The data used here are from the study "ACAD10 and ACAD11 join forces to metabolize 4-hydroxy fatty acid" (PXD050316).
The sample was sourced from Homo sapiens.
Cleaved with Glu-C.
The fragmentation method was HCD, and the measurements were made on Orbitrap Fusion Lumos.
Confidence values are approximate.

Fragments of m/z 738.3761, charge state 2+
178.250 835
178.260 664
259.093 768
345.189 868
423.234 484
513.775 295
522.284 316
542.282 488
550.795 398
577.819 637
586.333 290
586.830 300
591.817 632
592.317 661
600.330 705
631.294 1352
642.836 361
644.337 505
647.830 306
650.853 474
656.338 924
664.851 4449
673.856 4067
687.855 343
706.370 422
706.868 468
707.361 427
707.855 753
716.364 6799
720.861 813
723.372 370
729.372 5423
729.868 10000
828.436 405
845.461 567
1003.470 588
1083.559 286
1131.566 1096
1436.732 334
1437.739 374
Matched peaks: 631.294 [y6], 1003.470 [y9 +SRE], 1131.566 [y10 +K], 644.337 [y11^2+ +R], 687.855 [y12^2+ +S], 345.189 [b3 +TSR], 845.461 [b7], 423.234 [b7^2+], 522.284 [b9^2+ +PT], 550.795 [b10^2+ +G], 600.330 [b11^2+ +V], 664.851 [b12^2+ +E], 259.093 [y2-H2O], 828.436 [b7-NH3], 513.775 [b9-NH3^2+], 1083.559 [b10-NH3], 542.282 [b10-NH3^2+], 591.817 [b11-NH3^2+], 656.338 [b12-NH3^2+], 729.372 [prec-H2O^2+], 729.868 [prec-NH3^2+], 592.317 [b11-NH3^2+ iso1]
First choice: TSRKSREPTGVEE (0.99)
PTMs: none
Formula: C59H102N20O24
Calculated monoisotopic mass: 1474.7376 Da
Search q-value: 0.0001
Protein: E3 ubiquitin-protein ligase RBBP6 (RBBP6, Q7Z6E9)
Residues: 956-968
Taxon: Homo sapiens